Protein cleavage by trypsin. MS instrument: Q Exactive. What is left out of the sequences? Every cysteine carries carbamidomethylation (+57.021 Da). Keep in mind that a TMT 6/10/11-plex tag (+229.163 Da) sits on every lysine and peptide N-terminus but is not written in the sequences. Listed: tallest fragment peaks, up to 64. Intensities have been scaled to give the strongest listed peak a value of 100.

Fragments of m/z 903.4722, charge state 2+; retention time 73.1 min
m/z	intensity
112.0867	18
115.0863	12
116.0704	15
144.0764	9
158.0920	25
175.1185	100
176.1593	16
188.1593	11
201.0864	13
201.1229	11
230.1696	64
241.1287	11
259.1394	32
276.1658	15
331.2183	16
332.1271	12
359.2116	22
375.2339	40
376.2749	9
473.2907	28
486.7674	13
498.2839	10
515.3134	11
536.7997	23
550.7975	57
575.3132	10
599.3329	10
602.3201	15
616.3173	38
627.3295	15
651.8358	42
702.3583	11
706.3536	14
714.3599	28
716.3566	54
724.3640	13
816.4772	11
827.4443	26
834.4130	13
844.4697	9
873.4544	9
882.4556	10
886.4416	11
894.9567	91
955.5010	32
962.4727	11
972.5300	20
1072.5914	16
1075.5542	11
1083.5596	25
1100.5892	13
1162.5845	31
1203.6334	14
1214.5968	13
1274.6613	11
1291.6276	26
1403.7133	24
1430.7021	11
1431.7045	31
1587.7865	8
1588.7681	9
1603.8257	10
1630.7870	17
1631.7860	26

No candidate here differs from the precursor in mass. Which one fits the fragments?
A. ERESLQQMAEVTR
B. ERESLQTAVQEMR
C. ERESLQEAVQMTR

A (ERESLQQMAEVTR). The b and y ions that match come to 22 for A, 12 for B and 13 for C.

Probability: 0.99
Annotated peaks: imm R-NH3 112.0867, y1-NH3 158.0920, y1 175.1185, AE internal 201.0864, SL internal 201.1229, tag ion 230.1696, y2-NH3 259.1394, y2 276.1658, a1 331.2183, MAE internal 332.1271, b1 359.2116, y3 375.2339, b6 2+ 486.7674, b2-NH3 498.2839, b2 515.3134, b7 2+ 550.7975, y5 575.3132, b8 2+ 616.3173, b3-NH3 627.3295, b9 2+ 651.8358, y6 706.3536, b4-NH3 714.3599, b10 2+ 716.3566, y12 2+ 724.3640, a5 816.4772, b5-NH3 827.4443, y7 834.4130, b5 844.4697, precursor-NH3 2+ 894.9567, b6-NH3 955.5010, y8 962.4727, b6 972.5300, a7 1072.5914, y9 1075.5542, b7-NH3 1083.5596, b7 1100.5892, y10 1162.5845, b8-NH3 1214.5968, y11 1291.6276, a10 1403.7133, y12-NH3 1430.7021, b10 1431.7045